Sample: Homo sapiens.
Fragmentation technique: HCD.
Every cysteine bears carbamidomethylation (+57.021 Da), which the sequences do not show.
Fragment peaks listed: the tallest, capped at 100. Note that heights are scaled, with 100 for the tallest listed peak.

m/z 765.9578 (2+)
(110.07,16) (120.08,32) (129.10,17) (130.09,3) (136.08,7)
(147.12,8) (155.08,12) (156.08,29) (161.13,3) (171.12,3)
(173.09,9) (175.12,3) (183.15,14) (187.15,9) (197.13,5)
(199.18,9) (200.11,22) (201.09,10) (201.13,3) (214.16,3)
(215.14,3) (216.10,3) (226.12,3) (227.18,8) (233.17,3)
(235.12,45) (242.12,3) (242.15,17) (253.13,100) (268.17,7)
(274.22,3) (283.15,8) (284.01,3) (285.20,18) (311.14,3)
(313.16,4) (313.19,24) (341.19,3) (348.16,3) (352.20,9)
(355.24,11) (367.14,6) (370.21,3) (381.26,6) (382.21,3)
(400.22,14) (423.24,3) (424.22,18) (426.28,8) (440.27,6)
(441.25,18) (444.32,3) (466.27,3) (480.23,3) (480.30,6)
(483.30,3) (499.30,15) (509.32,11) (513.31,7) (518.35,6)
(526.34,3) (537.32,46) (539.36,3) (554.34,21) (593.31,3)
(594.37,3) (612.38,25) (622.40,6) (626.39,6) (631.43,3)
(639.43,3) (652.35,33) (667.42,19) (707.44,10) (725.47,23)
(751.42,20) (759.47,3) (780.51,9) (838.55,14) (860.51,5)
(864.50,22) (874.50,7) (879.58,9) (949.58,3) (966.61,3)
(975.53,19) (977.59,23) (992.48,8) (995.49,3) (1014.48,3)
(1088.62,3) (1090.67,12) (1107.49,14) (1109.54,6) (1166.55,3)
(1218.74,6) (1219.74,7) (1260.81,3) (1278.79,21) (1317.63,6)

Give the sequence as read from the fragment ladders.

Precursor: m/z 765.9578; charge: 2+; neutral mass: 1529.901 Da.

For the y series, read from the C-terminus and start from water plus a proton (19.018):
y1 156.08: +137.06 = H
y2 253.13: +97.05 = P
y3 352.20: +99.07 = V
y4 480.30: +128.10 = K
y6 652.35: +172.05 = a gap consistent with D + G
y7 751.42: +99.07 = V
y8 864.50: +113.08 = L/I
y9 977.59: +113.09 = L/I
y10 1090.67: +113.08 = L/I
y11 1218.74: +128.07 = Q
From the end of the y ladder to the whole peptide (MH+): 312.17 = residues left unassigned

b ions read from the N-terminal end; the starting point is a proton (1.007):
b(n) 200.11: +199.10 = a gap consistent with A + Q
b(n) 313.19: +113.08 = L/I
b(n) 441.25: +128.06 = Q
b(n) 554.34: +113.09 = L/I
b(n) 667.42: +113.08 = L/I
b(n) 780.51: +113.09 = L/I
b(n) 879.58: +99.07 = V
b(n) 1278.79: +399.21 = residues left unassigned
Gap from the last b ion to MH+ - H2O: 234.11 = a gap consistent with A + Y, or F + S, or H + P

The steps fix {199.10}LQLLLV{172.05}KVPH, where a mass stands for residues that they leave open. Read L as L or I.

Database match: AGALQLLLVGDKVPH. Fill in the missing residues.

AGA weighs 199.096, for the gap of 199.10.
GD weighs 172.048, for the gap of 172.05.
Calculated mass 1529.893 Da; observed 1529.901 Da.

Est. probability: 99%
Fragment annotation: {"156.08": "y1", "253.13": "y2", "352.20": "y3", "480.30": "y4", "652.35": "y6", "751.42": "y7", "864.50": "y8", "977.59": "y9", "1090.67": "y10", "1218.74": "y11", "200.11": "b3", "313.19": "b4", "441.25": "b5", "554.34": "b6", "667.42": "b7", "780.51": "b8", "879.58": "b9", "1278.79": "b13", "235.12": "y2-H2O", "423.24": "b5-H2O", "424.22": "b5-NH3", "285.20": "a4", "526.34": "a6", "639.43": "a7", "197.13": "int. VP", "199.18": "int. LL-CO", "214.16": "int. LQ-CO", "227.18": "int. LL", "242.15": "int. LQ", "355.24": "int. LQL", "370.21": "int. GALQ", "400.22": "int. VGDK", "426.28": "int. ALQL", "110.07": "imm. H", "1219.74": "y11 13C"}